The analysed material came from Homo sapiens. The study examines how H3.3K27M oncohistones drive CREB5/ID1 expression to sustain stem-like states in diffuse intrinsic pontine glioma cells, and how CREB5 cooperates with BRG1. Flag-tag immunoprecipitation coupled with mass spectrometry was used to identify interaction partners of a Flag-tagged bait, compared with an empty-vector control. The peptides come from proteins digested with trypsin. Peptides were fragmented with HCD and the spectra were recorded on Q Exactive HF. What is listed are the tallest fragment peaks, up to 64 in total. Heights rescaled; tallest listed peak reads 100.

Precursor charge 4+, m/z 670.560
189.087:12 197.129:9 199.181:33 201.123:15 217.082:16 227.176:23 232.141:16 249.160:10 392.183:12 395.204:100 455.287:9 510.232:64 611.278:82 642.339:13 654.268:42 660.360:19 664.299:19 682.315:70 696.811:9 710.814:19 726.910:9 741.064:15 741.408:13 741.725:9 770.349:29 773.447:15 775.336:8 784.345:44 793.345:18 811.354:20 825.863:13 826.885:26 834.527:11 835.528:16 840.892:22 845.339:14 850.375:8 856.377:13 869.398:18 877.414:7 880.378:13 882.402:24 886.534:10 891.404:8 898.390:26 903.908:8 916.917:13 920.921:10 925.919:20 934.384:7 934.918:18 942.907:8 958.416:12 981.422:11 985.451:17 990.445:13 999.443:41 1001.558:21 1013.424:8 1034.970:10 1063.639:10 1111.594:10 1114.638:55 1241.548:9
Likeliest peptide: LSEEEILENPDLFLTSEATDYGR with a potassium ion in place of a proton (+37.956 Da); the site is not settled (low)
Measured neutral mass: 2678.211 Da
Explained peaks: b2 = 201.123 | y2 = 232.141 | y3 = 395.204 | y4 = 510.232 | y5 = 611.278 | y6-H2O = 664.299 | y6 = 682.315 | y7-H2O = 793.345 | y7 = 811.354 | y15-H2O^2+ = 840.892 | y8-H2O = 880.378 | y8 = 898.390 | b8 = 981.422 | y9 = 999.443